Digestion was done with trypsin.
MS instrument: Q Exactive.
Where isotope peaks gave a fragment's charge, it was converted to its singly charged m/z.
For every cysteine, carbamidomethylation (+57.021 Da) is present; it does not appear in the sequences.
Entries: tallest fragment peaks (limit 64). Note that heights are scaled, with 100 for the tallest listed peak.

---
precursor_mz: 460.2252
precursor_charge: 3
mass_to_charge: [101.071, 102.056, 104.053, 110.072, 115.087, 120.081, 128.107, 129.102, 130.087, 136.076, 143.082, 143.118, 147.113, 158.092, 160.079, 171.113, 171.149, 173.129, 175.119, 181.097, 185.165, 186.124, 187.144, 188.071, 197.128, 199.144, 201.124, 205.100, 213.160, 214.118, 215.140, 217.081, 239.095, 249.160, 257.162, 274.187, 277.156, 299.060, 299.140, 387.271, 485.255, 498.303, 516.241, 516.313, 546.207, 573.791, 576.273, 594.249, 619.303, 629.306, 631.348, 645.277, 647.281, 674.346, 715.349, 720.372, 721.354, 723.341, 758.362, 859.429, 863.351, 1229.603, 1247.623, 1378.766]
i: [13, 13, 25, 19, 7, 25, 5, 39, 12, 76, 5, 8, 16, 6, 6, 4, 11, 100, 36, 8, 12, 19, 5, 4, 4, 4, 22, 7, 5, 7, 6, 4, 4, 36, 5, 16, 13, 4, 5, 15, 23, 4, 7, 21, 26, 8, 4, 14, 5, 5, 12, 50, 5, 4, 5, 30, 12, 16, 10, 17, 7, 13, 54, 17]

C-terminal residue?
Arginine (R)

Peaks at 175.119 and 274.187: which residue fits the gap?
Subtraction gives 99.068, which matches the residue mass of valine (V) (99.068).

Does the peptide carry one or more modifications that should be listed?
Nope.

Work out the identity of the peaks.
mz,ion
175.119,y1
274.187,y2
387.271,y3
516.313,y4
573.791,y9++
1247.623,y10
647.281,b5
863.351,b7
158.092,y1-NH3
257.162,y2-NH3
498.303,y4-H2O
1229.603,y10-H2O
205.100,a2
516.241,internal-TREE
102.056,E immonium
104.053,M immonium

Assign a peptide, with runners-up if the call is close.
MTREETDELVR
Probability correct: 0.99

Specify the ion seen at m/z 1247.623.
It is y10 at m/z 1247.623: the last 10 residues (TREETDELVR), charge 1+.

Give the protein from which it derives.
Uncharacterized protein (Tb03.48K5.780, Q582N6), residues 14 to 24.

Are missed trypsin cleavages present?
1, on the C-terminal side of R3.

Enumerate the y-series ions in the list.
y1, y2, y3, y4, y9 and y10.